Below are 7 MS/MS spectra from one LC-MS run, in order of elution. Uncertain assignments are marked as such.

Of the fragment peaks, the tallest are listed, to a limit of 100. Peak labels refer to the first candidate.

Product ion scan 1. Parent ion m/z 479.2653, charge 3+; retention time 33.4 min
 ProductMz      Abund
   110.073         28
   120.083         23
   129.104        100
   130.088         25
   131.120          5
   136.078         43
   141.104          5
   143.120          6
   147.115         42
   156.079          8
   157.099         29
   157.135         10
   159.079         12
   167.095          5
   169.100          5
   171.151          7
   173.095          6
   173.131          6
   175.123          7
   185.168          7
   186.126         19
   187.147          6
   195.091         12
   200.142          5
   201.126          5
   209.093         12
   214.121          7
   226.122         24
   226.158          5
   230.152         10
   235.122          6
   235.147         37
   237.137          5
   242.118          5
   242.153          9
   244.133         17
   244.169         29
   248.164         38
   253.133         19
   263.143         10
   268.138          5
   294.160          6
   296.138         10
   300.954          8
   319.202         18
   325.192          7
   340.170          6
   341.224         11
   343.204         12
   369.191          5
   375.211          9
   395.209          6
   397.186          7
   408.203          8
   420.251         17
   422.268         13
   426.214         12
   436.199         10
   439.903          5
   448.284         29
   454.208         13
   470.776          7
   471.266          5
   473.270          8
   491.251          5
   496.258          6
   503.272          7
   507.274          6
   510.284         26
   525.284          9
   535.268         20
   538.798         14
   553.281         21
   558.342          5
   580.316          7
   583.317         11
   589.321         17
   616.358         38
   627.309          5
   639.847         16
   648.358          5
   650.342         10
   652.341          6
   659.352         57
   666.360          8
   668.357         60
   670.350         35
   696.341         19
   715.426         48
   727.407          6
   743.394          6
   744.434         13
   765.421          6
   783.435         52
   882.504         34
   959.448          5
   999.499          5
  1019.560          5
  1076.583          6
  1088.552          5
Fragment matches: 110.07 -> immonium H; 129.10 -> a2; 130.09 -> y1-NH3; 136.08 -> immonium Y; 147.12 -> y1; 157.10 -> b2; 159.08 -> internal GT; 167.10 -> internal GH-CO; 173.10 -> internal TA; 173.13 -> internal LS-CO; 195.09 -> internal GH; 201.13 -> internal LS; 230.15 -> a3; 237.14 -> internal HV; 248.16 -> y2; 268.14 -> b6-H2O^2+; 294.16 -> internal GHV; 296.14 -> internal TGH; 319.20 -> y3; 395.21 -> internal TGHV; 397.19 -> internal TTGH; 420.25 -> y4; 510.28 -> y9^2+; 525.28 -> a6; 535.27 -> b6-H2O; 538.80 -> y10^2+; 553.28 -> b6; 580.32 -> y11-H2O^2+; 583.32 -> y5; 589.32 -> y11^2+; 639.85 -> y12^2+; 659.35 -> y13-H2O^2+; 668.36 -> y13^2+; 670.35 -> y6; 783.44 -> y7; 882.50 -> y8; 1019.56 -> y9; 1076.58 -> y10
Proposed sequence: VGTTGHVLSYTATK via the M+1 peak
Match confidence: high, 99%
Competing matches: none
Backbone bonds with an ion: 13 of 13

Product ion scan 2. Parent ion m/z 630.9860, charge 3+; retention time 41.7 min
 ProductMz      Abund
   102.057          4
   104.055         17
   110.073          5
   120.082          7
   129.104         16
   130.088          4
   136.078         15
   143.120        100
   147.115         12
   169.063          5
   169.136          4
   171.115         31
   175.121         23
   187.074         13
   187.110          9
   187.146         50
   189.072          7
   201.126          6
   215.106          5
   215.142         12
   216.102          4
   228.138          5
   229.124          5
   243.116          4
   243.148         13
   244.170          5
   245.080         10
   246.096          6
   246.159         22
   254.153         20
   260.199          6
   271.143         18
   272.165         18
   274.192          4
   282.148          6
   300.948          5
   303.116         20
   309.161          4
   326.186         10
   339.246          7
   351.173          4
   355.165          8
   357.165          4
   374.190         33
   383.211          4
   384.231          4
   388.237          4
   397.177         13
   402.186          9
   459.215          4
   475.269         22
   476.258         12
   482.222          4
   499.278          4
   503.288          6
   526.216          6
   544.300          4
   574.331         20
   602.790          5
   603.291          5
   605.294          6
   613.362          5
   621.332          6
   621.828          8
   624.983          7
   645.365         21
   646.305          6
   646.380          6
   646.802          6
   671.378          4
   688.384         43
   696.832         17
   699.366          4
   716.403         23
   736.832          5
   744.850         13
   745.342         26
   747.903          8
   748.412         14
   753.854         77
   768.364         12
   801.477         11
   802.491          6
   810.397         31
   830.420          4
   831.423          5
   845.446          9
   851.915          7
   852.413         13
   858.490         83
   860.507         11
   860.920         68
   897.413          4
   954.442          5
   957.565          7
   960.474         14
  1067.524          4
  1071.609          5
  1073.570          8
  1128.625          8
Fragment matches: 102.06 -> immonium E; 110.07 -> immonium H; 136.08 -> immonium Y; 143.12 -> a2; 171.12 -> b2; 175.12 -> y1; 187.15 -> internal IT-CO; 215.14 -> internal IT; 216.10 -> internal NT; 228.14 -> internal IN; 244.17 -> a3; 246.16 -> y2; 254.15 -> b3-H2O; 272.17 -> b3; 602.79 -> y9^2+; 603.29 -> y9^2+ isotope; 605.29 -> y5; 624.98 -> p-H2O^3+; 646.31 -> y10^2+; 646.80 -> y10^2+ isotope; 696.83 -> y11^2+; 744.85 -> y12-H2O^2+; 745.34 -> y12-NH3^2+; 753.85 -> y12^2+; 768.36 -> y6; 810.40 -> y13^2+; 851.92 -> y14-H2O^2+; 852.41 -> y14-NH3^2+; 860.92 -> y14^2+; 897.41 -> y7
Proposed sequence: GITINTSH(cam)IEYETEAR
Match confidence: low, 45%
Competing matches: GITINTSHIE(cam)YETEAR [very low, 20%]; other [very low, 35%]

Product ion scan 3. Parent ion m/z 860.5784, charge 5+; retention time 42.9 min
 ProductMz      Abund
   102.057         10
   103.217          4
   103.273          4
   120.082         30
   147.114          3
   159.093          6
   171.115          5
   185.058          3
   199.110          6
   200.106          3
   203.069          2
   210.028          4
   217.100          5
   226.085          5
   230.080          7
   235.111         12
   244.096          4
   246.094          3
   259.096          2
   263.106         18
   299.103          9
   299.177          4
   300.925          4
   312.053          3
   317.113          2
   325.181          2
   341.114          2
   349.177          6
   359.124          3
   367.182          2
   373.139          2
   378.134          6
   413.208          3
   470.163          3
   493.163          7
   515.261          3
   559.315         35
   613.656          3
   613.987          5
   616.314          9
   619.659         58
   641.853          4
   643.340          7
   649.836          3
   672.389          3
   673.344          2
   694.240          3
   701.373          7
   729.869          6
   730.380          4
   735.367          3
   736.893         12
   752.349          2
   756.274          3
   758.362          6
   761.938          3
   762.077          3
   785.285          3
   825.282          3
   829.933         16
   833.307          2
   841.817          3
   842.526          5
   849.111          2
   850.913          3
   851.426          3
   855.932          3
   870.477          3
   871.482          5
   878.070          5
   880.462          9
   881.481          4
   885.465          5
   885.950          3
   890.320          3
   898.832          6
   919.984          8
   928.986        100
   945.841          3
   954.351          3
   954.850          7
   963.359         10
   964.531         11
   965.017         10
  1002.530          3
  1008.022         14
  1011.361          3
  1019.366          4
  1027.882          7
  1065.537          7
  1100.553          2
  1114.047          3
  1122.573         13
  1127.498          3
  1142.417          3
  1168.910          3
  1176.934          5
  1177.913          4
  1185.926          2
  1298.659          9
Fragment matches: 102.06 -> immonium E; 120.08 -> immonium F; 147.11 -> y1; 159.09 -> immonium W; 171.12 -> internal PT-CO; 185.06 -> internal DS-H2O; 199.11 -> internal PT; 200.11 -> internal AQ; 203.07 -> internal DS; 226.09 -> internal EN-H2O; 230.08 -> internal ND; 235.11 -> a2; 244.10 -> internal EN; 246.09 -> internal NM; 259.10 -> internal EE; 263.11 -> b2; 299.10 -> internal DSN-H2O; 317.11 -> internal DSN; 341.11 -> internal DEN-H2O; 349.18 -> y3; 359.12 -> internal DEN; 373.14 -> internal ENE; 378.13 -> b3; 413.21 -> internal PISD; 493.16 -> b4; 559.32 -> y5; 619.66 -> y17^3+; 643.34 -> y18^3+; 694.24 -> b6; 701.37 -> y13^2+; 736.89 -> y14^2+; 825.28 -> b7; 829.93 -> y15^2+; 833.31 -> b14-NH3^2+; 841.82 -> b14^2+; 880.46 -> y16^2+; 890.32 -> b15-NH3^2+; 898.83 -> b15^2+; 919.98 -> y17-H2O^2+; 928.99 -> y17^2+; 954.35 -> b16-H2O^2+; 954.85 -> b16-NH3^2+; 963.36 -> b16^2+; 1008.02 -> y19^2+; 1019.37 -> b17-NH3^2+; 1027.88 -> b17^2+; 1065.54 -> y20^2+; 1114.05 -> y21-NH3^2+; 1142.42 -> b19^2+; 1176.93 -> b20-H2O^2+; 1185.93 -> b20^2+
Proposed sequence: FDDDSNMNQSHFDENEENDSAPTWAAAHHNAQIPISDK via the M+1 peak
Match confidence: high, 98%
Competing matches: none
Backbone bonds with an ion: 20 of 37

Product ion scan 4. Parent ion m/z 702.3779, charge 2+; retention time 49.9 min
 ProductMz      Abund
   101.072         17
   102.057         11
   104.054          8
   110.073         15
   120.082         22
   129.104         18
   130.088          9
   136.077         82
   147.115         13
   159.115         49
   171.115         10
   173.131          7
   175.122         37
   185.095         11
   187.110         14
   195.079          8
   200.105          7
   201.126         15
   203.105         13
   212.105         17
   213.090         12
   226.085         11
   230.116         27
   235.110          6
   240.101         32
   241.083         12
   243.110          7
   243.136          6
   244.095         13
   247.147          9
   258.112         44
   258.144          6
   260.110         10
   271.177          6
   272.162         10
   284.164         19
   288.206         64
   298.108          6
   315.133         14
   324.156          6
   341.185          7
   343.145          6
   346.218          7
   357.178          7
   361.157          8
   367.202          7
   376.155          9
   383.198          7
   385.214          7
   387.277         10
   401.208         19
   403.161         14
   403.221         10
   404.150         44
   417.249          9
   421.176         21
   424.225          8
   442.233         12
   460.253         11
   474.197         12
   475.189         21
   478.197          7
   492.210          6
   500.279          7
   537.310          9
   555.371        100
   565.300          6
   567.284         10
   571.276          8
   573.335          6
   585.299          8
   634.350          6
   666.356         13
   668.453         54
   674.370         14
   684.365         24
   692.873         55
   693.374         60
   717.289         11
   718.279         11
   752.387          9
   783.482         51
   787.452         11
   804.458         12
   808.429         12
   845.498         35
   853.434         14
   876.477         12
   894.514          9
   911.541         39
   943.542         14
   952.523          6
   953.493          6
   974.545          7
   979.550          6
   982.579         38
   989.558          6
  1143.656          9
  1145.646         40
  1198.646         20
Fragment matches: 101.07 -> a1; 102.06 -> immonium E; 136.08 -> immonium Y; 171.12 -> internal AV; 175.12 -> y1; 200.11 -> internal AQ; 230.12 -> a2; 235.11 -> internal YA; 240.10 -> b2-H2O; 241.08 -> b2-NH3; 244.10 -> internal QD; 258.11 -> b2; 271.18 -> y2-NH3; 288.21 -> y2; 315.13 -> internal AQD; 357.18 -> internal QDI; 387.28 -> y3; 404.15 -> b3-NH3; 421.18 -> b3; 475.19 -> b4-NH3; 478.20 -> internal YAQD; 492.21 -> b4; 555.37 -> y5; 668.45 -> y6; 692.87 -> p-H2O^2+; 693.37 -> p-H2O^2+ isotope; 717.29 -> b6-H2O; 718.28 -> b6-NH3; 783.48 -> y7; 894.51 -> y8-NH3; 911.54 -> y8; 982.58 -> y9; 1145.65 -> y10
Proposed sequence: QEYAQDIPAVLR via the M+1 peak
Match confidence: high, 99%
Competing matches: none
Backbone bonds with an ion: 9 of 11

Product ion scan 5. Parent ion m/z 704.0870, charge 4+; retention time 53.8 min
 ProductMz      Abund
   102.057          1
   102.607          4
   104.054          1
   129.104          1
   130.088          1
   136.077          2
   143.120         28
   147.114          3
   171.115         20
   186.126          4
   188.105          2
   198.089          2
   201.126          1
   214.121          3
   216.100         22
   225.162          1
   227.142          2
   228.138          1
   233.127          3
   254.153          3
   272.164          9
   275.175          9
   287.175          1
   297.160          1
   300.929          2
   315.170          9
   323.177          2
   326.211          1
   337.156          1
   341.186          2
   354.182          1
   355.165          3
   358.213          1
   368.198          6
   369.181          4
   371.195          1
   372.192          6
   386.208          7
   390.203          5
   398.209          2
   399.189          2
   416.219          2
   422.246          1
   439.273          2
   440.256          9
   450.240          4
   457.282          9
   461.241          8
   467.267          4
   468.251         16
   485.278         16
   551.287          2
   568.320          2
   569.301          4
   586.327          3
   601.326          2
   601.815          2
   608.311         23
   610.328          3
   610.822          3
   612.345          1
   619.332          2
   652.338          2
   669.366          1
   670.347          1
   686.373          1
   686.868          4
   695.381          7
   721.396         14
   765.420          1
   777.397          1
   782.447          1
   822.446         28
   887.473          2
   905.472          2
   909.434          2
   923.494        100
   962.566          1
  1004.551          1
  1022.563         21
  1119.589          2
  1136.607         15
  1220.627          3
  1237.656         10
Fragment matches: none
Proposed sequence: no reliable match

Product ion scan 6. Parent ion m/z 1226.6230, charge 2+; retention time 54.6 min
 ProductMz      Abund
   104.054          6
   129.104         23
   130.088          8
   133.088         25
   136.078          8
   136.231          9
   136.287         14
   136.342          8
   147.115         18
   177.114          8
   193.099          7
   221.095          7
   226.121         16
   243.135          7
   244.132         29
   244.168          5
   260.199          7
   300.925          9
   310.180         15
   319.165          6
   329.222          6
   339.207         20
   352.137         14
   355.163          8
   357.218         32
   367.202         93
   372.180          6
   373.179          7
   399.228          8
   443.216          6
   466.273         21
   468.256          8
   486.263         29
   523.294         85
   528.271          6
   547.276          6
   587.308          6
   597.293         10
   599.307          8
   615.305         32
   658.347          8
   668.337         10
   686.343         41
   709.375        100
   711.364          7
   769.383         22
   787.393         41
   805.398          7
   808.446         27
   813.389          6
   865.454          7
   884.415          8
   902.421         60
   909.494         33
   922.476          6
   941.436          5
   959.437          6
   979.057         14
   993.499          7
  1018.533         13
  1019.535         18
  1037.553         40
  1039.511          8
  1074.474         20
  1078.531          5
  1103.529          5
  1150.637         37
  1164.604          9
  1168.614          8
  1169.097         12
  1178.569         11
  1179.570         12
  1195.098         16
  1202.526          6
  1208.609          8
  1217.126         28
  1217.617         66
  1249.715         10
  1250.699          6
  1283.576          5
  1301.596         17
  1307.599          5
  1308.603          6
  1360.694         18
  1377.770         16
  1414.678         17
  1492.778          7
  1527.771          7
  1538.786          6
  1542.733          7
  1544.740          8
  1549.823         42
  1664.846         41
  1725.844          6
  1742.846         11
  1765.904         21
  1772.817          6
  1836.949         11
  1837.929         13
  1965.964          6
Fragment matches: 129.10 -> y1-H2O; 130.09 -> y1-NH3; 136.08 -> immonium Y; 147.12 -> y1; 193.10 -> internal GY-CO; 221.10 -> internal GY; 226.12 -> b2-H2O; 243.14 -> internal IE; 244.13 -> b2; 310.18 -> y2; 329.22 -> a3; 339.21 -> b3-H2O; 357.22 -> b3; 367.20 -> y3; 372.18 -> internal IEE; 443.22 -> internal IEEA; 466.27 -> y4; 468.26 -> b4-H2O; 486.26 -> b4; 523.29 -> y5; 587.31 -> a5; 597.29 -> b5-H2O; 615.31 -> b5; 658.35 -> a6; 668.34 -> b6-H2O; 686.34 -> b6; 709.38 -> y6; 769.38 -> b7-H2O; 787.39 -> b7; 808.45 -> y7; 813.39 -> b15-H2O^2+; 884.42 -> b8-H2O; 902.42 -> b8; 909.49 -> y8; 941.44 -> b9-H2O; 959.44 -> b9; 993.50 -> b18^2+; 1019.54 -> y9-H2O; 1037.55 -> y9; 1039.51 -> y19-NH3^2+; 1074.47 -> b10; 1150.64 -> y10; 1168.61 -> y21^2+; 1202.53 -> b11; 1217.13 -> p-H2O^2+; 1217.62 -> p-NH3^2+; 1249.72 -> y11; 1283.58 -> b12-H2O; 1301.60 -> b12; 1377.77 -> y12; 1414.68 -> b13; 1542.73 -> b14; 1549.82 -> y14; 1664.85 -> y15; 1725.84 -> b16-NH3; 1742.85 -> b16; 1765.90 -> y16; 1836.95 -> y17; 1965.96 -> y18
Proposed sequence: DKIEEATN(deam)GDQVIQTVWGVGYK via the M+1 peak
Match confidence: fairly high, 90%
Competing matches: none
Backbone bonds with an ion: 21 of 21

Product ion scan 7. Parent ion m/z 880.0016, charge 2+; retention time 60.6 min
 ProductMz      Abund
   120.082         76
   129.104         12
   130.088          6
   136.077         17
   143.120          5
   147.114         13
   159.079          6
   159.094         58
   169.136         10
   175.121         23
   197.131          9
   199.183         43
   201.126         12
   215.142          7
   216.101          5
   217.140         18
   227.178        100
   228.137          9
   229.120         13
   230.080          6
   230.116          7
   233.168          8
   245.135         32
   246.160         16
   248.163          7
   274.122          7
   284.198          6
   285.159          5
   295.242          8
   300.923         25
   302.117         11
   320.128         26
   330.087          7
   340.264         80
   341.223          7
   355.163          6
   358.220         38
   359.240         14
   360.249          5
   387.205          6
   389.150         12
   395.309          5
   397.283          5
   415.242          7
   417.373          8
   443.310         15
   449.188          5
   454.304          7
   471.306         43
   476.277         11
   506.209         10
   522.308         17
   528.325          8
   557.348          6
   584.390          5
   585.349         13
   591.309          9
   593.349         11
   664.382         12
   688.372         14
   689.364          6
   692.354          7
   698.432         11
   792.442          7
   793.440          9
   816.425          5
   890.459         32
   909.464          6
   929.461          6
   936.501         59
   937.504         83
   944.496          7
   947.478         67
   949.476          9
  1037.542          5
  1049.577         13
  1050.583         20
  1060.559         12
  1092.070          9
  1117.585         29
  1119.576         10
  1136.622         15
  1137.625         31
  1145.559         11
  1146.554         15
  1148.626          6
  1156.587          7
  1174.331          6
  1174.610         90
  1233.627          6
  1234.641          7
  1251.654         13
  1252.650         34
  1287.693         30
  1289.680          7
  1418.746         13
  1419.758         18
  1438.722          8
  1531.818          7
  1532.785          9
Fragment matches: 129.10 -> y1-H2O; 130.09 -> y1-NH3; 147.11 -> y1; 199.18 -> a2; 227.18 -> b2; 228.14 -> internal IGG; 248.16 -> y2; 285.16 -> internal GGLG; 340.26 -> b3; 341.22 -> internal IGGL; 358.22 -> internal IIM; 415.24 -> internal IMIG; 443.31 -> a4; 471.31 -> b4; 476.28 -> y4; 584.39 -> b5; 591.31 -> y5; 692.35 -> y6; 698.43 -> b7; 890.46 -> y8; 929.46 -> y9-H2O; 947.48 -> y9; 1060.56 -> y10; 1117.59 -> y11; 1156.59 -> y12-H2O; 1174.61 -> y12; 1287.69 -> y13; 1418.75 -> y14; 1419.76 -> y14 isotope; 1531.82 -> y15
Proposed sequence: LIIMIGGLGPTTDDLTK via the M+1 peak
Match confidence: high, 99%
Competing matches: none
Backbone bonds with an ion: 13 of 16

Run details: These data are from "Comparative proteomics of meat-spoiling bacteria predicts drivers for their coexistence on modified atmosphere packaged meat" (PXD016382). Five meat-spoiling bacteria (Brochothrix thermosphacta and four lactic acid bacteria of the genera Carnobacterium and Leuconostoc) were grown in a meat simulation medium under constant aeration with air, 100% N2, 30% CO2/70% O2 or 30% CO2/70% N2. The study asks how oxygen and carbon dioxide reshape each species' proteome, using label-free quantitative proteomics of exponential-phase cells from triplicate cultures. Protease used: trypsin. Instrument = Q Exactive HF-X; fragmentation = HCD.